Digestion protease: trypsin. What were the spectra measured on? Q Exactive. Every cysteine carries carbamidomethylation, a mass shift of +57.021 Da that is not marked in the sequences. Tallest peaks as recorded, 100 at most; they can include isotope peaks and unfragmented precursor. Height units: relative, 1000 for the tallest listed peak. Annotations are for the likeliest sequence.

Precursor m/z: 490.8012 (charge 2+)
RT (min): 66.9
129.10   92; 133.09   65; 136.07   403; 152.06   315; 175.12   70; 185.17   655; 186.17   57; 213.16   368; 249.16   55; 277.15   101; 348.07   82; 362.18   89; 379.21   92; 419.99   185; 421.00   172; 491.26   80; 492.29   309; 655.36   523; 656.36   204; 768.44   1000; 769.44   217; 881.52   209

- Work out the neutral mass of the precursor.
  Subtract 1.00728 from the m/z and multiply the result by 2: 979.588 Da.

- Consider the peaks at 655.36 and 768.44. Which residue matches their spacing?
  Peak-to-peak difference 113.08; matches leucine or isoleucine (L/I), residue mass 113.08.

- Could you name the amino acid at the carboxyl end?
  R = arginine.

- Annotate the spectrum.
  175.12 -> y1 | 379.21 -> y3 | 655.36 -> y5 | 768.44 -> y6 | 881.52 -> y7 | 213.16 -> b2 | 362.18 -> y3-NH3 | 185.17 -> a2 | 249.16 -> int(LY-CO) | 277.15 -> int(LY) | 186.17 -> a2 M+1 | 656.36 -> y5 M+1 | 769.44 -> y6 M+1

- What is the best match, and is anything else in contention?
  VLLYLFGR
Posterior probability: 99%

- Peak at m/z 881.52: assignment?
  What appears at m/z 881.52 is y7, namely the last 7 residues (LLYLFGR), charge 1+.